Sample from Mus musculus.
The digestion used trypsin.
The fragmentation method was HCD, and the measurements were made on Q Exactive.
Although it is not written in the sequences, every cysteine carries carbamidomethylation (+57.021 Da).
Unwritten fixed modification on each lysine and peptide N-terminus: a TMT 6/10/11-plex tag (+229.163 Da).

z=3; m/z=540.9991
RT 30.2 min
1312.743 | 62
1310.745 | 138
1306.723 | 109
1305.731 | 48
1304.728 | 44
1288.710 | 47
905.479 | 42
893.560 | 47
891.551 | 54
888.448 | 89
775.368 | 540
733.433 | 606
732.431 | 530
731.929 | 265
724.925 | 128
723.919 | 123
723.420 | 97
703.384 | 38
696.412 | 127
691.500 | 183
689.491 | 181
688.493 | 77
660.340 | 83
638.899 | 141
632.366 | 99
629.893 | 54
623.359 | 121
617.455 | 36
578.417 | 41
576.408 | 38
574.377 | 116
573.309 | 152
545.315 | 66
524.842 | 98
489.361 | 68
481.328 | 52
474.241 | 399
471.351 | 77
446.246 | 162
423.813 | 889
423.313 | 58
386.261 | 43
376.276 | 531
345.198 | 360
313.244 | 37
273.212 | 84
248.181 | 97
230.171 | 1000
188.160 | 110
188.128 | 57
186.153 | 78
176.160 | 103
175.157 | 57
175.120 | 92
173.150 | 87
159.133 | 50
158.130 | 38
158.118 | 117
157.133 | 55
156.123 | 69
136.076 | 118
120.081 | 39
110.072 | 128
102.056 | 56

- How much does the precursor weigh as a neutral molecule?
  Taking the proton mass 1.00728 off the m/z and then multiplying by 3 gives 1619.975 Da.

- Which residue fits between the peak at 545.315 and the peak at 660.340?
  The gap is 115.025, which matches aspartate (D), residue mass 115.027.

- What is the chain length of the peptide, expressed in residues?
  8 residues long.

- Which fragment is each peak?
  230.171 is whole tag | 423.813 is y3++ | 775.368 is b5 | 376.276 is y1 | 623.359 is b7++ | 888.448 is b6 | 660.340 is b4 | 545.315 is b3 | 102.056 is imm E | 481.328 is y4++

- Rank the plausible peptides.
  VSEDDLKK
Match confidence: 0.95
Close rivals: none

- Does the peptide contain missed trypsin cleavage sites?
  Yes: after K7 (1 in all).

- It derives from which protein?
  24-hydroxycholesterol 7-alpha-hydroxylase (Cyp39a1, Q9JKJ9), residues 318 to 325.

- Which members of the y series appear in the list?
  y1, y3 and y4.

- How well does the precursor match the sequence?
  The deviation from the calculated m/z of 540.9974 is +3.2 ppm.